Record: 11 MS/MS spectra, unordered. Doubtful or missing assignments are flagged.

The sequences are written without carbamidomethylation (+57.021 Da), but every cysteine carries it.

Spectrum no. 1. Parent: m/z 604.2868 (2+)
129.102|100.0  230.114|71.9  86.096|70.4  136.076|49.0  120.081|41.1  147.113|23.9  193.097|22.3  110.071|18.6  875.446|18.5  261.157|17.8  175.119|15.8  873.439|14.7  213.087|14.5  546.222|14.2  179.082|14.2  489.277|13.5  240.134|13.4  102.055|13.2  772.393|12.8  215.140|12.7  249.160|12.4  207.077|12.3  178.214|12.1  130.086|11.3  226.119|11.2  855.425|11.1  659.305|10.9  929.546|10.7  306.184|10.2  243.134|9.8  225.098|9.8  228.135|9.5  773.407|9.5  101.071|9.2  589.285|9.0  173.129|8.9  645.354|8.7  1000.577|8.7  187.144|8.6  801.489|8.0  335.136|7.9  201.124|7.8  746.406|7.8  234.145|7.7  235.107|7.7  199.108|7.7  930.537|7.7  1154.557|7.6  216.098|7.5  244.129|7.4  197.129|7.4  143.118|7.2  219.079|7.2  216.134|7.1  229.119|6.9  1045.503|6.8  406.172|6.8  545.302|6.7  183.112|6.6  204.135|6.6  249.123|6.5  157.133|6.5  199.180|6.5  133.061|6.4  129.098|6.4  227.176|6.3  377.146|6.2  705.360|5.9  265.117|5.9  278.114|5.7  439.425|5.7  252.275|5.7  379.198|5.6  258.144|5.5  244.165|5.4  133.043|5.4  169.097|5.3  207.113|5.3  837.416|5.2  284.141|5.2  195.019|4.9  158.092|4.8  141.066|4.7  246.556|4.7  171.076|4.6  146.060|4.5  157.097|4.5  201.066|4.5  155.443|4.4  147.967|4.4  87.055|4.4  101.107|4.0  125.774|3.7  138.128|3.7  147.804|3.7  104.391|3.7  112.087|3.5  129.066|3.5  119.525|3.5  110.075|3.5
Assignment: KSIY[Phospho]FIN[Deamidated]NK - 0.80 / KSIY[Phospho]FINN[Deamidated]K - 0.05
Same sequence; the site is what is uncertain.
Fragment ions, assuming the first:
  147.113 y1
  261.157 y2
  489.277 y4
  216.134 b2
  129.102 y1-H2O
  130.086 y1-NH3
  244.129 y2-NH3
  199.108 b2-NH3
  278.114 b4-NH3++
  101.107 a1
  86.096 imm(L/I)
  87.055 imm(N)
  120.081 imm(F)
  136.076 imm(Y)

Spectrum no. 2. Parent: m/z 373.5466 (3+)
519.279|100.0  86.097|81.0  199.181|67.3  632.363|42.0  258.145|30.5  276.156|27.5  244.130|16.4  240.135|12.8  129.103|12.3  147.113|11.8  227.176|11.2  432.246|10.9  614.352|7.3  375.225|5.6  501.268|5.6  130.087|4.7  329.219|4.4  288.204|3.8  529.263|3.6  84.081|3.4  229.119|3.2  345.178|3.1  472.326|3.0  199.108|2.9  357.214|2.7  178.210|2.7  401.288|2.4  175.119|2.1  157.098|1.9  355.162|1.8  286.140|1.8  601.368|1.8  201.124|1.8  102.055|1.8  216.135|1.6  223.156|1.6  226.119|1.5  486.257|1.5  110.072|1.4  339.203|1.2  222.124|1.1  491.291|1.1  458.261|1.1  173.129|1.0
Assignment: LKDEIKN[Deamidated]EK at M+1 - 0.85
Fragment ions:
  147.113 y1
  276.156 y2
  519.279 y4
  632.363 y5
  357.214 b3
  486.257 b4
  129.103 y1-H2O
  130.087 y1-NH3
  258.145 y2-H2O
  501.268 y4-H2O
  614.352 y5-H2O
  339.203 b3-H2O
  329.219 a3
  458.261 a4
  216.135 KD-CO internal
  244.130 KD internal
  84.081 imm(K-NH3)
  86.097 imm(L/I)
  102.055 imm(E)

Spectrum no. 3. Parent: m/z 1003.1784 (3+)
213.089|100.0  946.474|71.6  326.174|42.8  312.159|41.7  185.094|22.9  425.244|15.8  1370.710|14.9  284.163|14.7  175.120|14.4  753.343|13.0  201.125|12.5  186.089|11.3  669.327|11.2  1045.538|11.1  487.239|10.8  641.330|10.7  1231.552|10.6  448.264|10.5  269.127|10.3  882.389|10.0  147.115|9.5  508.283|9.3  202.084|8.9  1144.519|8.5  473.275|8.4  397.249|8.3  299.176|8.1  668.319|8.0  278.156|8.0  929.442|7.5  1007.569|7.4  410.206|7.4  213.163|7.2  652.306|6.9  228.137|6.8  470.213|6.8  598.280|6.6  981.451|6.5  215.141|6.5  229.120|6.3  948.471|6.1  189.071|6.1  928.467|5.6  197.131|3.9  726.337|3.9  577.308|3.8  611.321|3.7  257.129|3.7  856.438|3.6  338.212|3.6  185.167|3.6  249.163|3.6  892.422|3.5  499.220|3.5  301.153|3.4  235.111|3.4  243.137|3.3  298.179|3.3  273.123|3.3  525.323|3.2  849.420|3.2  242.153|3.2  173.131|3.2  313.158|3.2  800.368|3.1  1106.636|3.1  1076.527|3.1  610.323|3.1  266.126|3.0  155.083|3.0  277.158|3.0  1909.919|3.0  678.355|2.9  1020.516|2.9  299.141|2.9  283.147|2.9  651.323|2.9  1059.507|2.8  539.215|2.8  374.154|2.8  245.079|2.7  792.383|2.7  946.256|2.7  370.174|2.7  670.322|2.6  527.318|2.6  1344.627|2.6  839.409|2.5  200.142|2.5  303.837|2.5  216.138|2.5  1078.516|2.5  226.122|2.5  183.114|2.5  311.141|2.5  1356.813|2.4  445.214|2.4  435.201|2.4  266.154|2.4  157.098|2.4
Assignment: GMANLQQLGYFSN[Deamidated]VIPDIVPGNTEGLMK - 0.50 / GMANLQQLGYFSNVIPDIVPGNTEGLMK at M+1 - 0.50
A deamidated peptide is hard to tell from a heavier isotope of the unmodified one.
Fragment ions, assuming the first:
  147.115 y1
  278.156 y2
  448.264 y4
  577.308 y5
  678.355 y6
  849.420 y8
  946.474 y9
  1045.538 y10
  1370.710 y13
  189.071 b2
  374.154 b4
  487.239 b5
  856.438 b8
  1076.527 b10
  928.467 y9-H2O
  929.442 y9-NH3
  470.213 b5-NH3
  598.280 b6-NH3
  726.337 b7-NH3
  839.409 b8-NH3
  1059.507 b10-NH3
  269.127 PGN internal
  273.123 GNT internal
  299.176 ANL internal
  326.174 IPD internal
  370.174 PGNT internal
  425.244 N[Deamidated]VIP internal
  499.220 PGNTE internal

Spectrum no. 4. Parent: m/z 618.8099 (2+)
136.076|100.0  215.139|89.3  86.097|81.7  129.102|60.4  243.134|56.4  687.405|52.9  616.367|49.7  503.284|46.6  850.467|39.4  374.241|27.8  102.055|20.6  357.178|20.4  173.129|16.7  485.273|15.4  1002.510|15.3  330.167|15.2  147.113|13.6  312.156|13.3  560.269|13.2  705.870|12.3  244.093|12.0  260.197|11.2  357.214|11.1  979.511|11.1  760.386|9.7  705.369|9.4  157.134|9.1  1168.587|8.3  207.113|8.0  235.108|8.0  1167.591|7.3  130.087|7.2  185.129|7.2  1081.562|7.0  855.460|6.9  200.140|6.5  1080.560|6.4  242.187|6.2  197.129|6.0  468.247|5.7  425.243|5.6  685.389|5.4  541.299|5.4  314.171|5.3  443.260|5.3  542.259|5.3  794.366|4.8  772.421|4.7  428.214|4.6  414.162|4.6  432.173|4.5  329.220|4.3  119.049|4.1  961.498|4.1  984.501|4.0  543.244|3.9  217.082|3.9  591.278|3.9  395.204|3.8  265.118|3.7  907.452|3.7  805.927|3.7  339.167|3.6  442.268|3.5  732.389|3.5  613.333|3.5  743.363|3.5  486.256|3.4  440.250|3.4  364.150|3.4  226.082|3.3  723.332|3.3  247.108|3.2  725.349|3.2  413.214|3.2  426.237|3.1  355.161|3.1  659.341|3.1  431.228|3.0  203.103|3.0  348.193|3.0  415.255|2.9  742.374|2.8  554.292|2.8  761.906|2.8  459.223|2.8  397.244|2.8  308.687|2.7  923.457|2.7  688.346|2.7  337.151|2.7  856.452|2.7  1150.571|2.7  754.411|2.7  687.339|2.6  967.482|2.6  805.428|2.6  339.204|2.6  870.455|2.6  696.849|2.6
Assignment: N[Deamidated]TAAFN[Deamidated]LENIK - 0.98
Fragment ions:
  147.113 y1
  260.197 y2
  374.241 y3
  503.284 y4
  616.367 y5
  308.687 y5++
  217.082 b2
  129.102 y1-H2O
  130.087 y1-NH3
  242.187 y2-H2O
  357.214 y3-NH3
  485.273 y4-H2O
  486.256 y4-NH3
  339.167 LEN-H2O internal
  357.178 LEN internal
  86.097 imm(L/I)
  102.055 imm(E)

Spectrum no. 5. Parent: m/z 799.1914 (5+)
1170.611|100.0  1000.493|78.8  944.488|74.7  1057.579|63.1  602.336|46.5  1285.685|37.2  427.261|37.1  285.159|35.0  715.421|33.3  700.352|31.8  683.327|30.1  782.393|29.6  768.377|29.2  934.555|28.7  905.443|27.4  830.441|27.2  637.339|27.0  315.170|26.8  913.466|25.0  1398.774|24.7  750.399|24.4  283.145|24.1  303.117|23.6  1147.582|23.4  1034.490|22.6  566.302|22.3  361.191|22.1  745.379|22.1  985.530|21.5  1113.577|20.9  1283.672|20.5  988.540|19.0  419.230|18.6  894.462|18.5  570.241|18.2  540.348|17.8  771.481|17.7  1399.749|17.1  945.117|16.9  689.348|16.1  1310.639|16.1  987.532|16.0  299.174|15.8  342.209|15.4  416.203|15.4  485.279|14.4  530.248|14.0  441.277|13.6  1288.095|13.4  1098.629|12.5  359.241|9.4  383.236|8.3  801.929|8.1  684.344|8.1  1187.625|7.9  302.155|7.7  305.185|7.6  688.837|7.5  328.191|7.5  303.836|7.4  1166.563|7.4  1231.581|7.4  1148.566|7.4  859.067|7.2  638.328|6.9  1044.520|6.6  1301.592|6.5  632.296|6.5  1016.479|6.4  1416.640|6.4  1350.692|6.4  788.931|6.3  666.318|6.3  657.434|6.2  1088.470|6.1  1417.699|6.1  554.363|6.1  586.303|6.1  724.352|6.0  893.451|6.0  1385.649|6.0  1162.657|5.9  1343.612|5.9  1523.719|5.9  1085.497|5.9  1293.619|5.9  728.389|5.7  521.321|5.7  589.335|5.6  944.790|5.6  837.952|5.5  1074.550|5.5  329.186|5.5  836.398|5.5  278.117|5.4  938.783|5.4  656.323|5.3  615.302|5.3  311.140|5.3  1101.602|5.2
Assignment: no peptide assigned

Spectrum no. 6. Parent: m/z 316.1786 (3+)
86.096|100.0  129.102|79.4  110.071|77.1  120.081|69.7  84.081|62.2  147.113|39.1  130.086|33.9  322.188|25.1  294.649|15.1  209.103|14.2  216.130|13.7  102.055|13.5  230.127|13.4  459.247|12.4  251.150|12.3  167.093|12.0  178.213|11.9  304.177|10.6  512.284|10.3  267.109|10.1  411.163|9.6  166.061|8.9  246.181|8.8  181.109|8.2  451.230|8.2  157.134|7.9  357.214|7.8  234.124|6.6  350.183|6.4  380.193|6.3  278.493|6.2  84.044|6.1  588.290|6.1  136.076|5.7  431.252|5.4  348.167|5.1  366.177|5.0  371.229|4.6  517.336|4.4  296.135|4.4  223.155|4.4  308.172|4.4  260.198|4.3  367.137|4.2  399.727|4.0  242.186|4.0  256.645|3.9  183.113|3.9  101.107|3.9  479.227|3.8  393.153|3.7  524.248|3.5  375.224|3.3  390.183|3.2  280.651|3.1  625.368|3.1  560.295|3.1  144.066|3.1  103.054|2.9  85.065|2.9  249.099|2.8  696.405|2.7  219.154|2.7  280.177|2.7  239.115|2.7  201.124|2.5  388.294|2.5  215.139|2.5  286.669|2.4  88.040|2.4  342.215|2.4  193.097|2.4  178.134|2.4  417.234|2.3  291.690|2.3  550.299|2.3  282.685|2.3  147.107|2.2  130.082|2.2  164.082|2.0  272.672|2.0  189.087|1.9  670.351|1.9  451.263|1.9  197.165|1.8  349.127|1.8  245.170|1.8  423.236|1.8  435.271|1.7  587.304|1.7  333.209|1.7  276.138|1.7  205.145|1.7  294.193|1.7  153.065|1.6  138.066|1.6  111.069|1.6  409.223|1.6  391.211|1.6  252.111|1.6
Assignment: no confident match

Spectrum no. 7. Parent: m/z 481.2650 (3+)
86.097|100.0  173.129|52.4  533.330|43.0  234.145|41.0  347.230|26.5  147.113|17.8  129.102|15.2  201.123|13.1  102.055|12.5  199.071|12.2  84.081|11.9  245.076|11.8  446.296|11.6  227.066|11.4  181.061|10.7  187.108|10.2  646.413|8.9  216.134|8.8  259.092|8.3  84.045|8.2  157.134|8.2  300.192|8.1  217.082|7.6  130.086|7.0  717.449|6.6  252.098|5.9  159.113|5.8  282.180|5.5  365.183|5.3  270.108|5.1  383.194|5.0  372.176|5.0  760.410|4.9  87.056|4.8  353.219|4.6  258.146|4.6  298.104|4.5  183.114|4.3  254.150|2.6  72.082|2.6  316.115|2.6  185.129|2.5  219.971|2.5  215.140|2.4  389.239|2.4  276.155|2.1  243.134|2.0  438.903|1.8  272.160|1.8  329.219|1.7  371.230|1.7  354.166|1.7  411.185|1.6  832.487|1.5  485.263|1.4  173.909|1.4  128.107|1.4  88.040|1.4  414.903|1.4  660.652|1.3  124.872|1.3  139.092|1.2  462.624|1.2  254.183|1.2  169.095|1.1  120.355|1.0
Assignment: unknown

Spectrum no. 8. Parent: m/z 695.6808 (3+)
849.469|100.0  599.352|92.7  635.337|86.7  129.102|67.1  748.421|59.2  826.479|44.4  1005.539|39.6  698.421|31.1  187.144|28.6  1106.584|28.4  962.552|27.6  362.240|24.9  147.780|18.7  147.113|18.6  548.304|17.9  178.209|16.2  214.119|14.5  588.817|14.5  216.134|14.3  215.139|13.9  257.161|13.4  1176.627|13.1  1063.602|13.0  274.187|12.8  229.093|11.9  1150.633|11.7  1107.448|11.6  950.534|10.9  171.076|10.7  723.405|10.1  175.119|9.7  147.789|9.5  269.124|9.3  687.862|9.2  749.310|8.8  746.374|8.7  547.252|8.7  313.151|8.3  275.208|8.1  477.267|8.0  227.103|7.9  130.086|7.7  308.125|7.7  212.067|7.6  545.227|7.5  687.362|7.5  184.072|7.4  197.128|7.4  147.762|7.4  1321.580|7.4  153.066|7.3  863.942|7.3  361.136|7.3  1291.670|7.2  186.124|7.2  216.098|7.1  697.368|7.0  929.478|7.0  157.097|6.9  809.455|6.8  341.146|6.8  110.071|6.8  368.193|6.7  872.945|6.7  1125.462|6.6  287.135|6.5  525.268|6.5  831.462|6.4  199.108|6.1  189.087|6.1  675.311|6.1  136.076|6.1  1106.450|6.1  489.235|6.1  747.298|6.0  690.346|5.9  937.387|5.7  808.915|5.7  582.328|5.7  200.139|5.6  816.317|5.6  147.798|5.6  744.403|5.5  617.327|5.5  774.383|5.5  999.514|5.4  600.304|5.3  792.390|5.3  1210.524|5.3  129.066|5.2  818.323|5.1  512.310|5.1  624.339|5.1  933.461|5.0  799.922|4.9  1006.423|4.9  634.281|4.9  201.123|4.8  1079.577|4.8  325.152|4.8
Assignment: unidentified

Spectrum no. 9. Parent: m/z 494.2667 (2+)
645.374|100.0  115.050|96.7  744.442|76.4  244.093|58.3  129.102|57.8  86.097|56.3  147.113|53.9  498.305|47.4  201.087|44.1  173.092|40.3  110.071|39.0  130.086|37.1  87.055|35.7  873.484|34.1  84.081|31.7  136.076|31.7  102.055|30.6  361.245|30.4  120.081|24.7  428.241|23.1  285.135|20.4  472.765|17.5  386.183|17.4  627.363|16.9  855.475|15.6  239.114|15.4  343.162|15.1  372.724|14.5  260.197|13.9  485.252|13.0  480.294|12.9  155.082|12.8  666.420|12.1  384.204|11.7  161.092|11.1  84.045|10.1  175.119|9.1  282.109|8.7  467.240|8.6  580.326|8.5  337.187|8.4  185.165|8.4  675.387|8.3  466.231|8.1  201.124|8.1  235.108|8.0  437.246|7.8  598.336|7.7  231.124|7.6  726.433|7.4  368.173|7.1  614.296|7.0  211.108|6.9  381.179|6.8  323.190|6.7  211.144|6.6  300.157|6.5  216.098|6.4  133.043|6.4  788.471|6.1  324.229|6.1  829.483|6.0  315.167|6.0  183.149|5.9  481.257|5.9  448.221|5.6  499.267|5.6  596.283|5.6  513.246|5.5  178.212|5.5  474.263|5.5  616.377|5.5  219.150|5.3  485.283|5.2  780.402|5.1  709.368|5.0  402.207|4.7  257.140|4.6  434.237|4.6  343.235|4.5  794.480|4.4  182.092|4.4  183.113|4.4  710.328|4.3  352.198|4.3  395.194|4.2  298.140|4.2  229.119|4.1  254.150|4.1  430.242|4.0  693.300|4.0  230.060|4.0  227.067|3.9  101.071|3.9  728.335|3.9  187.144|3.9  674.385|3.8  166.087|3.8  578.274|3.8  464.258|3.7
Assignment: [Acetyl]-AEVFHTLK at M+1 - 0.90
Fragment ions:
  147.113 y1
  260.197 y2
  361.245 y3
  498.305 y4
  645.374 y5
  323.190 y5++
  744.442 y6
  372.724 y6++
  873.484 y7
  437.246 y7++
  129.102 y1-H2O
  130.086 y1-NH3
  343.235 y3-H2O
  480.294 y4-H2O
  627.363 y5-H2O
  726.433 y6-H2O
  855.475 y7-H2O
  428.241 y7-H2O++
  485.252 precursor-NH3++
  201.124 EV-CO internal
  211.108 EV-H2O internal
  229.119 EV internal
  239.114 HT internal
  257.140 FH-CO internal
  285.135 FH internal
  352.198 HTL internal
  368.173 FHT-H2O internal
  384.204 VFH internal
  386.183 FHT internal
  499.267 FHTL internal
  513.246 EVFH internal
  84.045 imm(E-H2O)
  84.081 imm(K-NH3)
  86.097 imm(L/I)
  102.055 imm(E)
  110.071 imm(H)
  120.081 imm(F)

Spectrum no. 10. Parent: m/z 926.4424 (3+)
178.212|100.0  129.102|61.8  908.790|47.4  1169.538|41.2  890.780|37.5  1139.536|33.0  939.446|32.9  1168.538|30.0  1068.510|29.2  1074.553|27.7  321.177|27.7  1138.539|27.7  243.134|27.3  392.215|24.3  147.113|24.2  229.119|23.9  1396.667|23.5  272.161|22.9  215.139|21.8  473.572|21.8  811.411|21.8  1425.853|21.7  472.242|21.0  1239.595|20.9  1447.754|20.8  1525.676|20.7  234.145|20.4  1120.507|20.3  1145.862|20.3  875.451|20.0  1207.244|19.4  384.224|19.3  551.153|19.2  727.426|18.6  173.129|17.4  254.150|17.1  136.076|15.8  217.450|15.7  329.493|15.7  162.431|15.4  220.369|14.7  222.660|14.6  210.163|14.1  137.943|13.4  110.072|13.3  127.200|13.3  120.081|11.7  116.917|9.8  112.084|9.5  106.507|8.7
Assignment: no confident match

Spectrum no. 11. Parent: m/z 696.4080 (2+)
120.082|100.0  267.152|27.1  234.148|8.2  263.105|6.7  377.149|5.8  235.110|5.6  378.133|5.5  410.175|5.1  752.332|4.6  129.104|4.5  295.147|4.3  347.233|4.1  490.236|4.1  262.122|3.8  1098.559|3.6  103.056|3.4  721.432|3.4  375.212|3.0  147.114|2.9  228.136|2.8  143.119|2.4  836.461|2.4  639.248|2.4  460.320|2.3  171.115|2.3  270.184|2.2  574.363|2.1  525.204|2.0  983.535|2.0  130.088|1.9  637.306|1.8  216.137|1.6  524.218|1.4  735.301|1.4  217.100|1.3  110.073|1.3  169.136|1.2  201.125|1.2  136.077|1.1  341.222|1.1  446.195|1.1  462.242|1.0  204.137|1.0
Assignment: unknown

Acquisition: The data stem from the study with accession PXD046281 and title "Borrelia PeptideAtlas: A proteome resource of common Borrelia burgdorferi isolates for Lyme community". Species of origin: Borreliella burgdorferi. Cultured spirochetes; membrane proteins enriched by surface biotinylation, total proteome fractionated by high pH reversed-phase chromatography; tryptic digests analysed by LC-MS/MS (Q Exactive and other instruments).